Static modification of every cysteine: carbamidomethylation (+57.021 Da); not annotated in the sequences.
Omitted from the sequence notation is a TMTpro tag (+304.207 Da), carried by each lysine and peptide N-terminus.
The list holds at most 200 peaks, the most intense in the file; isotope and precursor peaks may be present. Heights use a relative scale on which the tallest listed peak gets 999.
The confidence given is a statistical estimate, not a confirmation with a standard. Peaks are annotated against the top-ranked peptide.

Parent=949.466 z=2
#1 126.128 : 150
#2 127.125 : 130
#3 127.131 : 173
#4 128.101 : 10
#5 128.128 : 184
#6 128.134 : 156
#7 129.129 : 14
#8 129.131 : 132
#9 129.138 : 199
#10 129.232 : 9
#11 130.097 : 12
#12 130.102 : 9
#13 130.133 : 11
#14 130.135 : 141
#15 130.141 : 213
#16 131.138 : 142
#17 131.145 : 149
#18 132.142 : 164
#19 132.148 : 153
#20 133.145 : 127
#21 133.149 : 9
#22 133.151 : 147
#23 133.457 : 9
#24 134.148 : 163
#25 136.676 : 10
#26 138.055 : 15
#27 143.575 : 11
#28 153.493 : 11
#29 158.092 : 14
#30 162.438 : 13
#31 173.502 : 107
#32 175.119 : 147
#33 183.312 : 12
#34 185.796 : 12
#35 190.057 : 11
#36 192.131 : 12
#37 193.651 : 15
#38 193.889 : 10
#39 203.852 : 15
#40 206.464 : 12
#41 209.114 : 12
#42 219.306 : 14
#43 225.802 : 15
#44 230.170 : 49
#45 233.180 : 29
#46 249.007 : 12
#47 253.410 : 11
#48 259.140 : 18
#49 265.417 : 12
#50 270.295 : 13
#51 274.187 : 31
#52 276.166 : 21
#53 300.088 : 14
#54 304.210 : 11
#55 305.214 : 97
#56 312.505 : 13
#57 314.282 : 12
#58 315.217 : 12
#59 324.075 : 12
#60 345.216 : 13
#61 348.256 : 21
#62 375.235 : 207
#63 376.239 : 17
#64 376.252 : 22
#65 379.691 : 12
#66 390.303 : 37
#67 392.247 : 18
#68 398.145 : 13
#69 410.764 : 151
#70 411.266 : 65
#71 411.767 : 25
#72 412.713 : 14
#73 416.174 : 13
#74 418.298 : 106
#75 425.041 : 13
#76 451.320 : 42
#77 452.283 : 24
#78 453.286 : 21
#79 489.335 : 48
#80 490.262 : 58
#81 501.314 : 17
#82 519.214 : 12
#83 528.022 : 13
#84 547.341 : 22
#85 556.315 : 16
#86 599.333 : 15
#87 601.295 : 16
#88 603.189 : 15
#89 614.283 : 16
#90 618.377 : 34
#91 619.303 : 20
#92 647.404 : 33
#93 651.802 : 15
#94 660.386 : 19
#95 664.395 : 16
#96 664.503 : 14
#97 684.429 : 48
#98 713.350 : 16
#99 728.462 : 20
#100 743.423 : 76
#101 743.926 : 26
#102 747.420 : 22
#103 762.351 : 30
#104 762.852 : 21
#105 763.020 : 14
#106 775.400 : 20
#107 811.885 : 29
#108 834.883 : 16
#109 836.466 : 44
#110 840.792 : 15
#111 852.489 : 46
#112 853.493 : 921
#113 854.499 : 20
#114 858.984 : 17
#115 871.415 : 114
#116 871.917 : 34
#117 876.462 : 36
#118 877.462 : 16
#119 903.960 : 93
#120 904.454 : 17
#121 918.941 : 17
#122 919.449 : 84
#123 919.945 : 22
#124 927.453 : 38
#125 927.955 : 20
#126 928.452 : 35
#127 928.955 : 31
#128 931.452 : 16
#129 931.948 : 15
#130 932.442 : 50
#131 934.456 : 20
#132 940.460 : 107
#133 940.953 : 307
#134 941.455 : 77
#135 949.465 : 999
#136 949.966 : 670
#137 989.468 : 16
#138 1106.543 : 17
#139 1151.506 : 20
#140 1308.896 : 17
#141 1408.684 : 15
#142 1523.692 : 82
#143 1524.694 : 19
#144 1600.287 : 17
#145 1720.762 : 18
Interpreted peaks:
y1 +R 175.119
y2 +T 276.166
y3 +V 375.235
y4 +D 490.262
y5 +E 619.303
y6 +R 775.400
y9 +ESC 1151.506
b1 +L 418.298
b2 +A 489.335
b3 +E 618.377
b4 +E 747.420
b5 +E 876.462
b10 1523.692
b10++ 762.351
b11++ +V 811.885
y1-NH3 158.092
y2-NH3 259.140
y5-H2O 601.295
y6-NH3++ 379.691
a1 390.303
prec-H2O++ 940.460
prec-NH3++ 940.953
prec++ 949.465
intact tag 305.214
reporter 126.128
reporter 127.125
reporter 127.131
reporter 128.128
reporter 128.134
reporter 129.129
reporter 129.131
reporter 129.138
reporter 130.133
reporter 130.135
reporter 130.141
reporter 131.138
reporter 131.145
reporter 132.142
reporter 132.148
reporter 133.145
reporter 133.149
reporter 133.151
reporter 134.148
y3 isotope 376.239
b10++ isotope 762.852
b5 isotope 877.462
prec-NH3++ isotope 941.455
prec++ isotope 949.966
b10 isotope 1524.694
Possible identities:
1. LAEEESCREDVTR, probability 99%
Elemental formula: C70[13C]7H129N21[15N]2O30S | Bond coverage: 11 of 12 | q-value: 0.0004 | Protein's organism: Rattus norvegicus | Precursor neutral mass: 1896.917 Da | Residues the ladder does not order: S6-C7

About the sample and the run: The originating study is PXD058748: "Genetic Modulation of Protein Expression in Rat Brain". Sample origin: Rattus norvegicus. For digestion, trypsin was used. Recorded with HCD fragmentation (instrument: Orbitrap Fusion).